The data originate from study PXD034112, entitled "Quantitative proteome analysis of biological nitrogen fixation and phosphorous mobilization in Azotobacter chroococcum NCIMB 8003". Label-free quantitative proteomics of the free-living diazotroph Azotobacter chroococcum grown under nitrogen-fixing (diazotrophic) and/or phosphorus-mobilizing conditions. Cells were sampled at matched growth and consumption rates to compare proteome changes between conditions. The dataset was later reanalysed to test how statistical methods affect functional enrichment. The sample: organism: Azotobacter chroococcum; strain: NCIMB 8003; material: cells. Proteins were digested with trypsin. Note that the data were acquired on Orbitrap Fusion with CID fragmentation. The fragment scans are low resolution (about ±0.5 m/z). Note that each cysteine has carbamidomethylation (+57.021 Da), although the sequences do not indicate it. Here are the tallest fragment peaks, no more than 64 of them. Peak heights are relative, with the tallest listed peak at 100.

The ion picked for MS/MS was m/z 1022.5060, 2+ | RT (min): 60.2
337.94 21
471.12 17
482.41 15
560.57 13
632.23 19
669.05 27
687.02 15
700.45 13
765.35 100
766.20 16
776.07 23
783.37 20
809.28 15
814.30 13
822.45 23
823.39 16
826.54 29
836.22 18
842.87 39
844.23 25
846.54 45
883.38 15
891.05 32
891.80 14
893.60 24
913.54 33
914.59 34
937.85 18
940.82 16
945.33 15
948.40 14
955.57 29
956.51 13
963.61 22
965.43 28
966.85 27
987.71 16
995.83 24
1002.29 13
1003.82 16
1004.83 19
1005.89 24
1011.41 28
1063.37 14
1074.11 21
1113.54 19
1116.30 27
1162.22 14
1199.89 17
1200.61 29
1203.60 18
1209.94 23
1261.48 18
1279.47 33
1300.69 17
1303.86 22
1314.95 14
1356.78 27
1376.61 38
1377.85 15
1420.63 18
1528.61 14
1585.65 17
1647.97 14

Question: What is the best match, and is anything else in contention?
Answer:
* VFIVGGDGVSYGGAPEGGSYR: secure, 99%

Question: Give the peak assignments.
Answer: 337.94 = y2, 482.41 = y4, 765.35 = y7, 766.20 = y7 isotope, 826.54 = b9-H2O, 836.22 = y8, 842.87 = y18++, 844.23 = b9, 893.60 = y9, 913.54 = b10-H2O, 1113.54 = y11, 1200.61 = y12, 1261.48 = b14-H2O, 1279.47 = b14, 1356.78 = y14, 1376.61 = b15, 1528.61 = y16, 1585.65 = y17

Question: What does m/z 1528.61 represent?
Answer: What appears at m/z 1528.61 is y16, namely the last 16 residues (GDGVSYGGAPEGGSYR), charge 1+.

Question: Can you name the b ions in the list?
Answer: b9, b14 and b15.